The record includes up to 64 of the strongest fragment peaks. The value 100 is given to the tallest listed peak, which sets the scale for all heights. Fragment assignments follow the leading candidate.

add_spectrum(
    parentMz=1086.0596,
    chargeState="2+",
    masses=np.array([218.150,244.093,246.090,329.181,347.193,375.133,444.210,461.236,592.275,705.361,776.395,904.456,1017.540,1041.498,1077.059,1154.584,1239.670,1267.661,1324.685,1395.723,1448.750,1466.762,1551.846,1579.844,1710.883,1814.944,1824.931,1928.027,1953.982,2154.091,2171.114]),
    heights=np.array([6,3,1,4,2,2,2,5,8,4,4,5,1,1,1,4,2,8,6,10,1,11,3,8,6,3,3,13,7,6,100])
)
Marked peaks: y2 218.15, y3 347.19, y4 461.24, y5 592.28, y6 705.36, y7 776.40, y9 904.46, y10 1017.54, y17 1814.94, y18 1928.03, b3 244.09, b10 1041.50, b11 1154.58, b12 1267.66, b13 1324.69, b14 1395.72, b15 1466.76, b16 1579.84, b17 1710.88, b18 1824.93, b19 1953.98, y3-H2O 329.18, y4-NH3 444.21, b15-H2O 1448.75, a12 1239.67, a16 1551.85, precursor-H2O++ 1077.06, precursor 2171.11, int. MN 246.09, int. MNE 375.13
First choice: AGDIPRETNSLLGAAIMNEAK
Conf.: confident, 99%
Other candidates: none
Molecular formula: C91H155N27O32S; Monoisotopic mass: 2170.1052 Da; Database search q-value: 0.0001; From protein: 30S ribosomal protein S3ae (rps3ae, A0A060HH27); Position in protein: 174-194; Precursor neutral mass: 2170.105 Da

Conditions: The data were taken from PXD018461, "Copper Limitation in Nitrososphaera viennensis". Taxonomy: Nitrososphaera viennensis EN76. The proteins underwent trypsin digestion. Spectra from Q Exactive Plus. Charge deconvolution was applied to those fragments whose charge was readable.